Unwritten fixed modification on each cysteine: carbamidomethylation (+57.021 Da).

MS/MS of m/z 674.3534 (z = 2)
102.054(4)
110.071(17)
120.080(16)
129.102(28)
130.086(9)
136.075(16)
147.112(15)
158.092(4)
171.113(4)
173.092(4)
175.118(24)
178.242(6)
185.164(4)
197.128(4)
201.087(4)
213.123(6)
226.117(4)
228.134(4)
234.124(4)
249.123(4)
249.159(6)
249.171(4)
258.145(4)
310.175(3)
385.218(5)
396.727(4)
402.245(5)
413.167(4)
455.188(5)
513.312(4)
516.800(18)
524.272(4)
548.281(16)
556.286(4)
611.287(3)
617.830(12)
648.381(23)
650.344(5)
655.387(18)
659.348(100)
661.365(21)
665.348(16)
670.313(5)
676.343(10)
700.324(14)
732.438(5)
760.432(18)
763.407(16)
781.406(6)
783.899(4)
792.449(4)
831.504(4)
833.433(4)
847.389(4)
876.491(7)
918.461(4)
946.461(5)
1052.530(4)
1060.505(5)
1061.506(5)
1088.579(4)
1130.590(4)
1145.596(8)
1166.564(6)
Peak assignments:
y1 175.118
y6 648.381
y9 2+ 516.800
y7 763.407
immonium F 120.080
parent-H2O 2+ 665.348
b6 700.324
y11 2+ 617.830
y8 876.491
b10 isotope 1061.506
y4-NH3 385.218
b10 1060.505
b8 946.461
y4 402.245
b4-NH3 455.188
a2 173.092
GGL internal 228.134
y1-NH3 158.092
a8 918.461
b7 847.389
y10-NH3 1130.590
b2 201.087
Match: (+26.02)-SSDRIDFVGGLR
How sure: medium, 80%
Could also be: something else - very low, 20%

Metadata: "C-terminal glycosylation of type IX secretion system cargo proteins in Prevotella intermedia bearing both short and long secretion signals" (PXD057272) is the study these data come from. This sample is of Prevotella intermedia ATCC 25611 = DSM 20706 origin. Conditions of this sample: strain: ATCC 25611; medium: brain-heart infusion and tryptic soy broth with hemin, vitamin K and cysteine; time: 24 h growth. Peptides were generated by digestion with trypsin. What were the spectra measured on? Orbitrap Fusion Lumos.